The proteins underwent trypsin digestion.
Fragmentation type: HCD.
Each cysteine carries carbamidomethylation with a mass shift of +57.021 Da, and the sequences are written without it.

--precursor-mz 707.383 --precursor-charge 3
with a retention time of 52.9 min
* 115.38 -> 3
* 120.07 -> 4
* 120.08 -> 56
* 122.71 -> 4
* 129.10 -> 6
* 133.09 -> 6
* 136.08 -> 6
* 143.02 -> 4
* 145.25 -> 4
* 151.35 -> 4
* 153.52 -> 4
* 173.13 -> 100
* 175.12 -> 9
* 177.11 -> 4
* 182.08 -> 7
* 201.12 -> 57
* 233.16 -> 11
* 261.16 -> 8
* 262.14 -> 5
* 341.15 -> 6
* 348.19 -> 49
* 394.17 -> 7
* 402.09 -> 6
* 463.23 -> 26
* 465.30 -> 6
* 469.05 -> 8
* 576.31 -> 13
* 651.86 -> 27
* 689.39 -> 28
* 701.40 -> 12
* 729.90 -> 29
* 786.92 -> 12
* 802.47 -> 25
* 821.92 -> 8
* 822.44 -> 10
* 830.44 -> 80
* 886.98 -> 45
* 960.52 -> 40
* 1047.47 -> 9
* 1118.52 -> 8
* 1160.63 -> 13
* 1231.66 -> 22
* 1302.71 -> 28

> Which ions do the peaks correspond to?
175.12	y1
463.23	y4
576.31	y5
689.39	y6
802.47	y7
1160.63	y10
1231.66	y11
1302.71	y12
651.86	y12(2+)
701.40	y13(2+)
729.90	y14(2+)
786.92	y15(2+)
830.44	y16(2+)
886.98	y17(2+)
201.12	b2
348.19	b3
960.52	b10
821.92	y16-17(2+)
173.13	a2
233.16	internal LF-28
261.16	internal LF
120.08	Imm-F

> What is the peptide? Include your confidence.
SLFLSNGVAAN(+0.98)DKLLLSSNR (99%)

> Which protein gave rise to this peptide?
Dual specificity protein phosphatase 21 (DUSP21, Q9H596), residues 28 to 47.

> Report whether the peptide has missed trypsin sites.
1 altogether: after K13.